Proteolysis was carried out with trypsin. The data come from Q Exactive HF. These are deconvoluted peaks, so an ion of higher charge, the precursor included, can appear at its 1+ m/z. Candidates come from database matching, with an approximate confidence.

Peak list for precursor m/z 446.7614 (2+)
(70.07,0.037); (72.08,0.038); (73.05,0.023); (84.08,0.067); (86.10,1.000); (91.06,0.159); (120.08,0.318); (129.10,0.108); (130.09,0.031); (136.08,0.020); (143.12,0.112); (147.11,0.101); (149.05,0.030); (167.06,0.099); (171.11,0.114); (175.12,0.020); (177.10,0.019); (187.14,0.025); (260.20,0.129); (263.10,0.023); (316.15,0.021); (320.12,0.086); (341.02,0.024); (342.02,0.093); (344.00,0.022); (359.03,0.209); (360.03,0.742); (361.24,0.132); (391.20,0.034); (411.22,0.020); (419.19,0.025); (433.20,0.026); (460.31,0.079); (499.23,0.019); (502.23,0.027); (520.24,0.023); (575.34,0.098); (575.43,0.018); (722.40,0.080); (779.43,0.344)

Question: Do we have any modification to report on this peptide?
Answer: Nope.

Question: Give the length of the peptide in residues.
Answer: 8 residues in total.

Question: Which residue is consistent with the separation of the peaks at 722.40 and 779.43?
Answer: Peak-to-peak difference 57.03; matches glycine (G), residue mass 57.02.

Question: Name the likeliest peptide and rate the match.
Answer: LGFDVTLK - secure

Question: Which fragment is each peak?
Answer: {"y1": 147.11, "y2": 260.20, "y3": 361.24, "y4": 460.31, "y5": 575.34, "y6": 722.40, "y7": 779.43, "b2": 171.11, "b4": 433.20, "y1-H2O": 129.10, "y1-NH3": 130.09, "a2": 143.12, "internal-FD": 263.10, "internal-DVT": 316.15, "internal-GFD": 320.12, "internal-GFDV": 419.19, "imm(V)": 72.08, "imm(K-NH3)": 84.08, "imm(L/I)": 86.10, "imm(F)": 120.08}

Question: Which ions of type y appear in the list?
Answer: y1, y2, y3, y4, y5, y6 and y7.

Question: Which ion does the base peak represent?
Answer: mz=86.10; ion=imm(L/I); description=the immonium ion of leucine or isoleucine